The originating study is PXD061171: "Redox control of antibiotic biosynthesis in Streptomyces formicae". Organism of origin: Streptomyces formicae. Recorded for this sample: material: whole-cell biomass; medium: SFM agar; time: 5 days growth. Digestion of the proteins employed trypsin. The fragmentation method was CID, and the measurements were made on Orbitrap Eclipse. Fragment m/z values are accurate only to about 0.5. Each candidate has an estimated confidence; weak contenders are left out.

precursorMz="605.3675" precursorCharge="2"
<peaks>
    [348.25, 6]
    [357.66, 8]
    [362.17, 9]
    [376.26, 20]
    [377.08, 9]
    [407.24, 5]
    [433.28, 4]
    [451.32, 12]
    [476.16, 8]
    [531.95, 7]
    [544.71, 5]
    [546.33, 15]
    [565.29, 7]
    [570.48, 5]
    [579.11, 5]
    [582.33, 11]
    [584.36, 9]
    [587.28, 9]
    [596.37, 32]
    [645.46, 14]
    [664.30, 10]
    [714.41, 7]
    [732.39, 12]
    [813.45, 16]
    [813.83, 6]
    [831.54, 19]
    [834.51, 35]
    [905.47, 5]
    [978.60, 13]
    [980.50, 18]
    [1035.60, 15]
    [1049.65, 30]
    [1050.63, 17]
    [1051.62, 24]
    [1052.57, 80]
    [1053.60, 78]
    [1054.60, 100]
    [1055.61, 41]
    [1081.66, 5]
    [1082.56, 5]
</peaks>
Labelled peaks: 348.25 a1, 362.17 y3-NH3, 376.26 b1, 433.28 b2, 546.33 b3, 565.29 y5, 596.37 prec-H2O++, 645.46 b4, 664.30 y6, 714.41 b5-H2O, 732.39 b5, 813.45 b6-H2O, 831.54 b6, 834.51 y8, 978.60 b7, 1035.60 b8
Plausible peptides:
  [TMTpro]-AGLVSVFGR, secure
Modified residues: a TMTpro tag on the N-terminus | Formula: C49[13C]7H93N13[15N]2O14 | Intensity explained: 32% | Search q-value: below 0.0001 | Species: Streptomyces formicae